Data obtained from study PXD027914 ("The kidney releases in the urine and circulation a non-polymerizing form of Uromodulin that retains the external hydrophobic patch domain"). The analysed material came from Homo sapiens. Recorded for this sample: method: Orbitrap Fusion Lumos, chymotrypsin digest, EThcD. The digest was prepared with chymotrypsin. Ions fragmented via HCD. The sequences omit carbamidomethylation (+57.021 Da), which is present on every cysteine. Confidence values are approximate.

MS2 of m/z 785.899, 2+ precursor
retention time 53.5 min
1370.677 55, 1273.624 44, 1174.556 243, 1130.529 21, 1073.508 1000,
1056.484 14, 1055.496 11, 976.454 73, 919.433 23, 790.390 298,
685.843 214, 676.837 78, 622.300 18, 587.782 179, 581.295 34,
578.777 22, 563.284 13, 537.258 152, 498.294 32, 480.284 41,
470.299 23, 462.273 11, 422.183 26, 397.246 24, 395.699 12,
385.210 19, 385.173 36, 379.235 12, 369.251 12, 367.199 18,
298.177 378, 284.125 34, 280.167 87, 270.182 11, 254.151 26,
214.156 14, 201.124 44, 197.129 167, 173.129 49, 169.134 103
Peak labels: 169.13 int(PV-CO), 173.13 a2, 197.13 int(PV), 201.12 b2, 270.18 a3, 280.17 b3-H2O, 284.13 int(PGE), 298.18 b3, 369.25 a4, 379.24 b4-H2O, 385.17 int(TPGE), 395.70 y7(2+), 397.25 b4, 422.18 y3, 470.30 a5, 480.28 b5-H2O, 498.29 b5, 537.26 y10(2+), 578.78 y11-H2O(2+), 581.30 int(PVTPGE), 587.78 y11(2+), 622.30 y5, 676.84 y13-H2O(2+), 685.84 y13(2+), 790.39 y7, 919.43 y8, 976.45 y9, 1055.50 y10-H2O, 1056.48 y10-NH3, 1073.51 y10, 1174.56 y11, 1273.62 y12, 1370.68 y13
Leading candidate: SLPVTPGEPASISCR, probability 99%
PTMs: only the fixed ones | Formula: C66H111N19O23S | Calculated monoisotopic mass: 1569.7821 Da | Explained intensity: 97% | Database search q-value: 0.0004 | Specificity: one end was not made by the enzyme | Order not fixed by the main ion series: S1-L2, P9-A10, S11-I12, S13-R15